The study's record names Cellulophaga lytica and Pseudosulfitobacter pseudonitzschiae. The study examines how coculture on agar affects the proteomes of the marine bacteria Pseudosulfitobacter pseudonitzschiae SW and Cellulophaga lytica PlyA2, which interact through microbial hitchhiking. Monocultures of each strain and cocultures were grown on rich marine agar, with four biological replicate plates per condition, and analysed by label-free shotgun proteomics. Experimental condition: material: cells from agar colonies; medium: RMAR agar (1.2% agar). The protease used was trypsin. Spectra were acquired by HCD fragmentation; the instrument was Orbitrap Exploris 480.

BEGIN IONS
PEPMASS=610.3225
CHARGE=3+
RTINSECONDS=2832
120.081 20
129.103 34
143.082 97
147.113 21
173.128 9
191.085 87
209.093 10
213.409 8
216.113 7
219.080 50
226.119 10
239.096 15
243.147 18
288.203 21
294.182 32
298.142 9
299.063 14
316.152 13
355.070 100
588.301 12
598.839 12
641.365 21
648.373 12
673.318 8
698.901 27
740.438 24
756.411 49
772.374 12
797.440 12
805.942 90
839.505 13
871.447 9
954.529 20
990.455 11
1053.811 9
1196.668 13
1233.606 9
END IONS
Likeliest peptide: SMVDTVNKDVVSFLFK
Match confidence: 99%
Lower-ranked matches: nothing close
Modifications: none | Calculated mass: 1827.9441 Da | Precursor error: +0.9 ppm | Bond coverage: 11 of 15 | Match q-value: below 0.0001 | Protein: Protein translocase subunit SecA (secA, F0RFD6) | Protein positions: 1002-1017 | Organism: Cellulophaga lytica | Residues the ladder does not order: S1-M2, N7-K8, S12-L14
Matched peaks: [(147.113, "y1"), (294.182, "y2"), (641.365, "y5"), (740.438, "y6"), (839.505, "y7"), (954.529, "y8"), (1196.668, "y10"), (598.839, "y10²⁺"), (648.373, "y11²⁺"), (698.901, "y12²⁺"), (756.411, "y13²⁺"), (805.942, "y14²⁺"), (219.080, "b2"), (990.455, "b9"), (129.103, "y1-H2O"), (797.440, "y14-NH3²⁺"), (191.085, "a2"), (243.147, "internal NK"), (298.142, "internal VDT-H2O"), (316.152, "internal VDT"), (120.081, "imm F")]